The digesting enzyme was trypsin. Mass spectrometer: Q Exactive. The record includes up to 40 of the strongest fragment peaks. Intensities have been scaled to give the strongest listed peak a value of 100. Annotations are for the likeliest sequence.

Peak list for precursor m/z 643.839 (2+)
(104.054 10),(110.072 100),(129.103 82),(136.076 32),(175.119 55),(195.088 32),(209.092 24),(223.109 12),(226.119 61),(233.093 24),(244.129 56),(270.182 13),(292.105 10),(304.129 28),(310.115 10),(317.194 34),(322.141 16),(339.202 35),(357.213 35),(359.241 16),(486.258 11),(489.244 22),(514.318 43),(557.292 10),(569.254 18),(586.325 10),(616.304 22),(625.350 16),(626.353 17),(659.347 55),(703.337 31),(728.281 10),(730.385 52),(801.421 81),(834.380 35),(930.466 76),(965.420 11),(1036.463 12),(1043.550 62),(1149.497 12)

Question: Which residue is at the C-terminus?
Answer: Arginine (R)

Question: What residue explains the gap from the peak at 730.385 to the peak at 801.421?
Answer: The peaks are 71.036 apart, matching alanine (A) with residue mass 71.037.

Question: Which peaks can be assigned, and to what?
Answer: y_1 at 175.12 | y_3 at 317.19 | y_5 at 489.24 | y_7 at 659.35 | y_8 at 730.39 | y_9 at 801.42 | y_10 at 930.47 | y_11 at 1043.55 | y_12 2+ at 586.33 | b_2 at 244.13 | b_3 at 357.21 | b_4 at 486.26 | b_5 at 557.29 | b_2-H2O at 226.12 | b_3-H2O at 339.20

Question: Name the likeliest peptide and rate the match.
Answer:
- DKLEAAGLGDAAR (99%)

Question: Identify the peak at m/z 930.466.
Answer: That peak, m/z 930.466, is y_10: the last 10 residues (EAAGLGDAAR), charge 1+.

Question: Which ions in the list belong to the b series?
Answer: b2, b3, b4 and b5.

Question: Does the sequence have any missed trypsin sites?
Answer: 1 found, after K2.

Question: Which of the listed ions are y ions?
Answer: y1, y3, y5, y7, y8, y9, y10, y11 and y12.